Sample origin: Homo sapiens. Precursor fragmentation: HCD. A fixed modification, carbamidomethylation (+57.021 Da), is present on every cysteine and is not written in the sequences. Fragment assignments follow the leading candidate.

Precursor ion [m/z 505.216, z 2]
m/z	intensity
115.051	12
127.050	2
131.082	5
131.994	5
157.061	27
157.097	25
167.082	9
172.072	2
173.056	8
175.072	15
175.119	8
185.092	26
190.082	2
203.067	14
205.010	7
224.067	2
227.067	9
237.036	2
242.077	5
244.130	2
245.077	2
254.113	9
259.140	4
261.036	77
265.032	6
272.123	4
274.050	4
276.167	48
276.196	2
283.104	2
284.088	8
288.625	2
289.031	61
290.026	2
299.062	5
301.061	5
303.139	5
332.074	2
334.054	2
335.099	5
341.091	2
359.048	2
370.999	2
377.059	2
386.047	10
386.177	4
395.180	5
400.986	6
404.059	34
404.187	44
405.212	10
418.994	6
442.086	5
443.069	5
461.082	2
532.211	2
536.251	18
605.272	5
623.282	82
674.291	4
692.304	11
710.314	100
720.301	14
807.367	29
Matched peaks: 157.097 is internal-PS-CO, 167.082 is internal-PS-H2O, 175.072 is a2, 175.119 is y1, 185.092 is internal-PS, 203.067 is b2, 259.140 is y2-NH3, 272.123 is a3, 276.167 is y2, 303.139 is y5-H2O^2+, 395.180 is y7-H2O^2+, 404.187 is y7^2+, 405.212 is y3, 532.211 is internal-PSSME, 536.251 is y4, 605.272 is y5-H2O, 623.282 is y5, 692.304 is y6-H2O, 710.314 is y6, 807.367 is y7
Candidate: SDPSSMETR (almost certain, 99%)
Mods: none; Formula: C38H64N12O18S; Calculated monoisotopic mass: 1008.4182 Da; Protein's organism: Homo sapiens